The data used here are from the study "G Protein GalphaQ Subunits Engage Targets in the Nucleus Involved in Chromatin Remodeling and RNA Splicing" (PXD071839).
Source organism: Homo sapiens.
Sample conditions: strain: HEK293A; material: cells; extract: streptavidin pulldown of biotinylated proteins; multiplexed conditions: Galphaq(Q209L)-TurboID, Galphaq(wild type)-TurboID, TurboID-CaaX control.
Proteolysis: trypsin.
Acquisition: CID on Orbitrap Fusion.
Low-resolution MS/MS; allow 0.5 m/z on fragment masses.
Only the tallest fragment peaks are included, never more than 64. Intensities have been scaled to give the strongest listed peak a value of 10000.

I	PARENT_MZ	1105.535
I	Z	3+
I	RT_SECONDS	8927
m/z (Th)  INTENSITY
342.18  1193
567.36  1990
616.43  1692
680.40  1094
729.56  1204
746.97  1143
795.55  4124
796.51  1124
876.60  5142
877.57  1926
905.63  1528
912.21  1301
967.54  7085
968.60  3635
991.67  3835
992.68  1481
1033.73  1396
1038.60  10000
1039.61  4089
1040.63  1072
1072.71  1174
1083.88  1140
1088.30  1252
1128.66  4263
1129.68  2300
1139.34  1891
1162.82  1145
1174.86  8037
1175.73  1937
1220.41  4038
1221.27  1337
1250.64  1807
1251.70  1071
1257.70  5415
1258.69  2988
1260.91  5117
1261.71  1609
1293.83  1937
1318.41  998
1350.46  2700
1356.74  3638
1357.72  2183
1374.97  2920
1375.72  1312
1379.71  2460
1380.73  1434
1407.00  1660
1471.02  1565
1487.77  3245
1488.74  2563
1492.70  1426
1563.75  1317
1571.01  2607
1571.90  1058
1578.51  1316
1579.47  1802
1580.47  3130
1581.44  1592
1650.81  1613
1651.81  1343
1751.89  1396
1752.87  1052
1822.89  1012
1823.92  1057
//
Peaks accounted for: 616.43 -> y(5); 729.56 -> y(6); 876.60 -> y(7); 991.67 -> y(8); 1128.66 -> y(9); 1257.70 -> y(10); 1356.74 -> y(11); 1487.77 -> y(12); 1650.81 -> y(13); 1751.89 -> y(14); 1822.89 -> y(15); 912.21 -> y(15)^2+; 1139.34 -> y(19)^2+; 1174.86 -> y(20)^2+; 1260.91 -> y(22)^2+; 1318.41 -> y(23)^2+; 1374.97 -> y(24)^2+; 567.36 -> b(2); 680.40 -> b(3); 795.55 -> b(4); 967.54 -> b(6); 1038.60 -> b(7); 1250.64 -> b(9); 1379.71 -> b(10); 1492.70 -> b(11); 746.97 -> b(11)^2+; 1563.75 -> b(12); 1162.82 -> b(18)^2+; 1220.41 -> b(19)^2+; 1293.83 -> b(20)^2+; 1350.46 -> b(21)^2+; 1407.00 -> b(22)^2+; 1471.02 -> b(23)^2+; 1571.01 -> b(25)^2+; 905.63 -> b(14)-H2O^2+; 796.51 -> b(4) 13C; 877.57 -> y(7) 13C; 992.68 -> y(8) 13C; 1039.61 -> b(7) 13C; 1129.68 -> y(9) 13C; 1251.70 -> b(9) 13C; 1258.69 -> y(10) 13C; 1357.72 -> y(11) 13C; 1380.73 -> b(10) 13C; 1488.74 -> y(12) 13C; 1651.81 -> y(13) 13C; 1752.87 -> y(14) 13C; 1823.92 -> y(15) 13C
Suggested sequence: (tmtpro)-FDLDGDAPDEIATYMVEHDFILQAER
Confidence: confident
Mods: a TMTpro tag on the N-terminus
Calculated monoisotopic mass: 3313.5774 Da
Explained intensity: 83%
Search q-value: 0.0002
Measured neutral mass: 3313.583 Da